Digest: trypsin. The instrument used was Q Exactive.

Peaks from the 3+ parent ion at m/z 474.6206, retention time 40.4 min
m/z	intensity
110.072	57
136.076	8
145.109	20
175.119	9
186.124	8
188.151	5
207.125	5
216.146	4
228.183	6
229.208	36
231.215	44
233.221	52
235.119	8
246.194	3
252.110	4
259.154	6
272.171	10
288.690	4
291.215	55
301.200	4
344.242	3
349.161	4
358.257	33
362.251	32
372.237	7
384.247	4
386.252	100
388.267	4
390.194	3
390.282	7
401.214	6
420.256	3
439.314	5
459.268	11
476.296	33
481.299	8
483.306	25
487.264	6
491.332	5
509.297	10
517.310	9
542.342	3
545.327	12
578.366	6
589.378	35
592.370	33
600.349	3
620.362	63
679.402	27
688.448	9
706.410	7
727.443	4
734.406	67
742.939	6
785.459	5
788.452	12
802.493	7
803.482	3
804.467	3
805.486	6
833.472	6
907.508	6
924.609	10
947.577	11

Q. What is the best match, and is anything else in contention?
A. [+144.1021]-AGLPHNVLNAK[+144.1021]
Match confidence: 0.99

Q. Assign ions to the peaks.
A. [(291.22, "y1+ +K[+144.1021]"), (362.25, "y2+ +A"), (476.30, "y3+ +N"), (589.38, "y4+ +L"), (688.45, "y5+ +V"), (802.49, "y6+ +N"), (216.15, "b1+ +[+144.1021]-A"), (386.25, "b3+ +GL"), (483.31, "b4+ +P"), (620.36, "b5+ +H"), (734.41, "b6+ +N"), (833.47, "b7+ +V"), (344.24, "y2-H2O+"), (459.27, "y3-NH3+"), (785.46, "y6-NH3+"), (188.15, "a1+"), (358.26, "a3+"), (592.37, "a5+"), (706.41, "a6+"), (207.13, "internal-PH-CO"), (235.12, "internal-PH"), (252.11, "internal-HN"), (349.16, "internal-PHN"), (110.07, "H immonium"), (145.11, "tag ion")]

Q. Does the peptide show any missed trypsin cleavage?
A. Missed cleavages: none.

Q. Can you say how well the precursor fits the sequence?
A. Compared with the calculated m/z (474.6204), the error amounts to +0.4 ppm.

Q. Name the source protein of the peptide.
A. Protein translocase subunit SecA (secA, Q5F807), residues 467 to 477.

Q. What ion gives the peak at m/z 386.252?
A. For m/z 386.252, the assignment is b3+: the first 3 residues (AGL), charge 1+.